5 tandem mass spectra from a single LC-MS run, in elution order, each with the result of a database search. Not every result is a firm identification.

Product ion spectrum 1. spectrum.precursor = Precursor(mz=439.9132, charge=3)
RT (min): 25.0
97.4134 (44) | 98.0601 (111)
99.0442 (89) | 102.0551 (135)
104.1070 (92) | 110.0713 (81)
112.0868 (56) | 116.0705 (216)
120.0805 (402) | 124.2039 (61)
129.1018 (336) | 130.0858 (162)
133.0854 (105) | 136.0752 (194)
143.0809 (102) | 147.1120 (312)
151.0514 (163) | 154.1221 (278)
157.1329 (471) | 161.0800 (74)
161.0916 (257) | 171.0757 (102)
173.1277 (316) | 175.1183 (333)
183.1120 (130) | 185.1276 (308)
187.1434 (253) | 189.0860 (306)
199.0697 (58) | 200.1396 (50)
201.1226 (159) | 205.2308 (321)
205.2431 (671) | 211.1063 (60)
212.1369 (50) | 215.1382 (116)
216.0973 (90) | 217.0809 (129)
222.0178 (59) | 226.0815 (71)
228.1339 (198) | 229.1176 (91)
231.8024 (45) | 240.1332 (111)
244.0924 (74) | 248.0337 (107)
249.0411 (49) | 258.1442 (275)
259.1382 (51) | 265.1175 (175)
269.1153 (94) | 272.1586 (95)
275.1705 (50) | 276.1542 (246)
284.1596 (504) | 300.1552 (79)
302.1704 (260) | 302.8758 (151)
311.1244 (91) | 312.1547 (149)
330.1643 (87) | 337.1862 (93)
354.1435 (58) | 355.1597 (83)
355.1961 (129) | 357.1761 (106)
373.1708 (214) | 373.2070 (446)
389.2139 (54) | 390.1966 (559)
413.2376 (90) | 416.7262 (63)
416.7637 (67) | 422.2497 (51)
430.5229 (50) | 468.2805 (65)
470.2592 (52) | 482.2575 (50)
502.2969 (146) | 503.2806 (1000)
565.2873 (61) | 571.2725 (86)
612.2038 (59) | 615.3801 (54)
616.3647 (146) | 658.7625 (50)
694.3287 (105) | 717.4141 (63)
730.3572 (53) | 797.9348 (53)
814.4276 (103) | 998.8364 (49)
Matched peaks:
129.1018  y1-H2O
130.0858  y1-NH3
147.1120  y1
161.0916  a2
171.0757  b2-H2O
189.0860  b2
258.1442  y2-H2O
272.1586  SIA internal
276.1542  y2
284.1596  b3-H2O
300.1552  AID internal
302.1704  b3
312.1547  IDT-H2O internal
330.1643  IDT internal
355.1961  b4-H2O
357.1761  INQ[Deamidated] internal
373.1708  y3-NH3
373.2070  b4
390.1966  y3
413.2376  IAID internal
416.7262  y7^2+
468.2805  b5-H2O
470.2592  IINQ[Deamidated] internal
503.2806  y4
616.3647  y5
717.4141  y6
814.4276  y7-H2O
Leading candidate: TSIAIDTIINQ[Deamidated]K
How sure: leaning
Other contenders: TSIAIDTIIN[Deamidated]QK - doubtful
Localization is not certain.

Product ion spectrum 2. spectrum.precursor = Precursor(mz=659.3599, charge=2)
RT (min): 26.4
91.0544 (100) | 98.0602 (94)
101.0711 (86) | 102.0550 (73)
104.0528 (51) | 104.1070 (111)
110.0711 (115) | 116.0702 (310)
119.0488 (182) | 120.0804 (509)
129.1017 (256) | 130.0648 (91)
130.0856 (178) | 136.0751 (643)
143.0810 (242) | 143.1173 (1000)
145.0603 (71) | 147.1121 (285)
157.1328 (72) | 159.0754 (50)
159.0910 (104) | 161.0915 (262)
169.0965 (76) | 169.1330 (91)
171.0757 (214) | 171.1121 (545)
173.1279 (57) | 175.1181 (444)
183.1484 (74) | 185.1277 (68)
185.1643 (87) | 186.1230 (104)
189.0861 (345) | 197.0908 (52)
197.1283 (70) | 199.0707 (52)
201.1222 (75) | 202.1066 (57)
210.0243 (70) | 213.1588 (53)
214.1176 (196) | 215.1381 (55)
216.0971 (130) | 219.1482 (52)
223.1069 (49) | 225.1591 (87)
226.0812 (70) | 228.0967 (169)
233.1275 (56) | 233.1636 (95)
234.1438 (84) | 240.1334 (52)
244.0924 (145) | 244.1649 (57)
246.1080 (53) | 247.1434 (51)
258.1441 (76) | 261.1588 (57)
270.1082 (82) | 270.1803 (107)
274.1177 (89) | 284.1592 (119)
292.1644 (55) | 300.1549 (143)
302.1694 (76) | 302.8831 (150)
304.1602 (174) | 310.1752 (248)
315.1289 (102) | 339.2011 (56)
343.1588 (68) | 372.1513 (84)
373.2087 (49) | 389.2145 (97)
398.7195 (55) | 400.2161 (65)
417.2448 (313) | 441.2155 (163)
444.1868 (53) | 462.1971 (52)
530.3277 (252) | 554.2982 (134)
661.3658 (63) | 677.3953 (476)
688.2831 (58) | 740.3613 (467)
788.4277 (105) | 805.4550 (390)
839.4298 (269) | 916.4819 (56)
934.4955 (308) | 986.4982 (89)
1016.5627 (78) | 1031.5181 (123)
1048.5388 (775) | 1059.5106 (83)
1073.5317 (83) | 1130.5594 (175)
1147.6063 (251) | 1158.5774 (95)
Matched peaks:
101.0711  Q immonium
102.0550  E immonium
120.0804  F immonium
143.1173  a2
171.1121  b2
175.1181  y1
270.1803  b3
304.1602  y2
339.2011  y5^2+
343.1588  VNE internal
372.1513  NEQ internal
389.2145  QFL internal
400.2161  y3-NH3
417.2448  y3
530.3277  y4
677.3953  y5
788.4277  y6-NH3
805.4550  y6
916.4819  y7-H2O
934.4955  y7
1031.5181  y8-NH3
1048.5388  y8
1147.6063  y9
Leading candidate: GIVNEQFLLQ[Deamidated]R
How sure: confident

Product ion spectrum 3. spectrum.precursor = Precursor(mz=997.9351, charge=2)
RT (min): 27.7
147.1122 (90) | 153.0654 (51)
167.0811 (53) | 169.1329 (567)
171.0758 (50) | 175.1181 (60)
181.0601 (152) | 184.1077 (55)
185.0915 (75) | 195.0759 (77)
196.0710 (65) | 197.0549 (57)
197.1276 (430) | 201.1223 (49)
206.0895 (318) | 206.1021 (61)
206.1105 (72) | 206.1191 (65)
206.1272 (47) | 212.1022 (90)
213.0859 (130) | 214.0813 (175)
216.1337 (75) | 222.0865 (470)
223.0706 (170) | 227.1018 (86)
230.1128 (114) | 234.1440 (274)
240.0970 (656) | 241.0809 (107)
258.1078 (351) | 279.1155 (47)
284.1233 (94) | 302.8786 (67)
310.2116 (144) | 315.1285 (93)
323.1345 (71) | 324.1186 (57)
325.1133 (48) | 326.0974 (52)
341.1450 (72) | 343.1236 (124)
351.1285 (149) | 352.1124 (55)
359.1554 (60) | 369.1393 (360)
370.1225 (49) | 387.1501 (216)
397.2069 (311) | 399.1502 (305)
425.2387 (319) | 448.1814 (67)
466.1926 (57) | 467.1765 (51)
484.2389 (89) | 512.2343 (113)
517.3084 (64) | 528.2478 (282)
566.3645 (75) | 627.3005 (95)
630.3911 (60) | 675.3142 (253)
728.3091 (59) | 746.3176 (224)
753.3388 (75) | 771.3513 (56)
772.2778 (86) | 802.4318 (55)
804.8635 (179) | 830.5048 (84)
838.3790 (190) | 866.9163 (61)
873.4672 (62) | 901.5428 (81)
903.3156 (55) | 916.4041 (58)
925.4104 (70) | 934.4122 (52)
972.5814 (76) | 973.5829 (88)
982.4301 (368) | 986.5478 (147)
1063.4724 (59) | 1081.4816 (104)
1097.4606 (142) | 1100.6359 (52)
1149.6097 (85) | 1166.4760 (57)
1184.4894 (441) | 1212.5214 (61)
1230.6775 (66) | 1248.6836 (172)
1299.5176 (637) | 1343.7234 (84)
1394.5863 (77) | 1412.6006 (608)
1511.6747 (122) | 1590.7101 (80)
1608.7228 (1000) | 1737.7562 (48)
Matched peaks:
147.1122  y1
169.1329  PV-CO internal
197.1276  PV internal
216.1337  y2-H2O
227.1018  EP internal
230.1128  a2
234.1440  y2
240.0970  b2-H2O
241.0809  b2-NH3
258.1078  b2
279.1155  FM internal
310.2116  PVL internal
359.1554  a3
369.1393  b3-H2O
370.1225  b3-NH3
387.1501  b3
397.2069  y3
425.2387  PVLD internal
466.1926  b4-H2O
467.1765  b4-NH3
528.2478  y4
627.3005  PVLDSD internal
675.3142  y5
804.8635  y14^2+
838.3790  y6
925.4104  y7
982.4301  y8
1097.4606  y9
1166.4760  y10-H2O
1184.4894  y10
1299.5176  y11
1394.5863  y12-H2O
1412.6006  y12
1511.6747  y13
1590.7101  y14-H2O
1608.7228  y14
1737.7562  y15
Leading candidate: [Acetyl]-NTEPVLDSDGSYFMYSK
How sure: leaning

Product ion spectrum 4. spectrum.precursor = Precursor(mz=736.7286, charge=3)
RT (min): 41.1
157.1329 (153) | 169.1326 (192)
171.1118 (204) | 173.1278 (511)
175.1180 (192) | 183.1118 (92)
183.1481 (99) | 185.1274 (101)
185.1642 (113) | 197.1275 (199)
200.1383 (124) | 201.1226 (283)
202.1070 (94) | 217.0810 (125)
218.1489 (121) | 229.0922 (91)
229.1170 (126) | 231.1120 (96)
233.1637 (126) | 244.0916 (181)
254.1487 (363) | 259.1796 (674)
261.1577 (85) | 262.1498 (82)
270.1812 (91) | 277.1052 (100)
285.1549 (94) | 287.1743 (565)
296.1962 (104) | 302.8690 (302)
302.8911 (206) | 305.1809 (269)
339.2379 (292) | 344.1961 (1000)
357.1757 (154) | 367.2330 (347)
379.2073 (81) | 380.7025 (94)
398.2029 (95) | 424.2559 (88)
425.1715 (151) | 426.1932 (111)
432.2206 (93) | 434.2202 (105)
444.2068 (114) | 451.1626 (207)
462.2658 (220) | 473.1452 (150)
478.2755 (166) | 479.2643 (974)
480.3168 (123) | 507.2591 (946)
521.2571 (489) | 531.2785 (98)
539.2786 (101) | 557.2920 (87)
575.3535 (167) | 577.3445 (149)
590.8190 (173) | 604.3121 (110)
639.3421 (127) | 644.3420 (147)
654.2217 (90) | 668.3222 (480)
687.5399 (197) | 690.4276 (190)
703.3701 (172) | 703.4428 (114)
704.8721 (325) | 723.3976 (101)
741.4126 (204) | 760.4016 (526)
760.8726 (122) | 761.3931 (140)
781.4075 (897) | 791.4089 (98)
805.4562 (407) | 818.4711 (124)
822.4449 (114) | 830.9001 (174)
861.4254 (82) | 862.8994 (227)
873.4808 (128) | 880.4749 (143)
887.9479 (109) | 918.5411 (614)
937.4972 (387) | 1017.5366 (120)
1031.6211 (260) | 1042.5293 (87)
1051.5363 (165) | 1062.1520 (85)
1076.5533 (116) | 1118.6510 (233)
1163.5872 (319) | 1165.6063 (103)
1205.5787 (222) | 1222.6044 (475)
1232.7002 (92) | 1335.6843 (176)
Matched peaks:
200.1383  y2-H2O
201.1226  y2-NH3
218.1489  y2
254.1487  PVG internal
259.1796  a2
270.1812  VGI internal
285.1549  IGN internal
287.1743  b2
305.1809  y3
344.1961  b3
367.2330  PVGI internal
434.2202  y4
479.2643  a4
480.3168  PVGII internal
507.2591  b4
521.2571  y5
604.3121  b5
668.3222  y6
760.4016  b7
781.4075  y7
873.4808  b8
880.4749  y8
937.4972  y9
1051.5363  y10
1205.5787  y12-NH3
1222.6044  y12
1335.6843  y13
Leading candidate: [Delta:H(2)C(2)]-IFGYPVGIIGNNGVLFSESAK
How sure: fairly confident

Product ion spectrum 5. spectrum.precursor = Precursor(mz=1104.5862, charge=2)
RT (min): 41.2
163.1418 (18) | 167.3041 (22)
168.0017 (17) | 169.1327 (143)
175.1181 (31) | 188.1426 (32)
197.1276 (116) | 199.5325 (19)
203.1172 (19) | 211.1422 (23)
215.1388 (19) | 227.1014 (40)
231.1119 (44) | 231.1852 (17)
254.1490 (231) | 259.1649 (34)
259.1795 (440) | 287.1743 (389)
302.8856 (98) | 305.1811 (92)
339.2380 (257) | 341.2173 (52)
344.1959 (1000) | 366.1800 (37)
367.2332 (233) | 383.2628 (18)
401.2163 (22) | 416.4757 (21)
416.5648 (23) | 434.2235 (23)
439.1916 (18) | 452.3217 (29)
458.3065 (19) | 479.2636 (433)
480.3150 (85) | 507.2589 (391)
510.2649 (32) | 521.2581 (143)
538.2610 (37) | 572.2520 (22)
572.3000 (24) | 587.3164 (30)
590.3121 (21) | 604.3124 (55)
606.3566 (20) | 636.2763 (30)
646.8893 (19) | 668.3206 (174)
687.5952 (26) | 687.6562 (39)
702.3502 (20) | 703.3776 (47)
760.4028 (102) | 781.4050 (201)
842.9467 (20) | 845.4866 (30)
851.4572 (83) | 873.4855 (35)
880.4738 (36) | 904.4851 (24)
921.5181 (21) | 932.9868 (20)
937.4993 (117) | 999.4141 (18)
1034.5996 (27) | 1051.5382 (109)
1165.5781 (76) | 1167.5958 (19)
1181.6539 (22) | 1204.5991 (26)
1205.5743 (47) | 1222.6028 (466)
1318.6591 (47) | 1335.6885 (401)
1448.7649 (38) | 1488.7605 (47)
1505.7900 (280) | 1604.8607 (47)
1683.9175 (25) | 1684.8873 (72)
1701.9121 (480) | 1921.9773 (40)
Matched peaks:
169.1327  PV-CO internal
197.1276  PV internal
254.1490  PVG internal
259.1795  a2
287.1743  b2
305.1811  y3
341.2173  GIIG internal
344.1959  b3
367.2332  PVGI internal
383.2628  VGII internal
434.2235  y4
479.2636  a4
480.3150  PVGII internal
507.2589  b4
521.2581  y5
604.3124  b5
668.3206  y6
703.3776  b6
760.4028  b7
781.4050  y7
842.9467  y17-NH3^2+
845.4866  a8
851.4572  y17^2+
873.4855  b8
880.4738  y8
932.9868  y18^2+
937.4993  y9
1051.5382  y10
1165.5781  y11
1204.5991  y12-H2O
1205.5743  y12-NH3
1222.6028  y12
1318.6591  y13-NH3
1335.6885  y13
1448.7649  y14
1488.7605  y15-NH3
1505.7900  y15
1604.8607  y16
1683.9175  y17-H2O
1684.8873  y17-NH3
1701.9121  y17
1921.9773  y19
Leading candidate: [Delta:H(2)C(2)]-IFGYPVGIIGNNGVLFSESAK
How sure: fairly confident

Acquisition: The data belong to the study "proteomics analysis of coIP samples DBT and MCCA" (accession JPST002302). In terms of species, the sample is from Mus musculus. Recorded for this sample: genotype: wild type; treatment: anti-MCCA antibody pull-down. Proteins were subjected to digestion with trypsin. The instrument in this experiment was Q Exactive; ions were fragmented by HCD.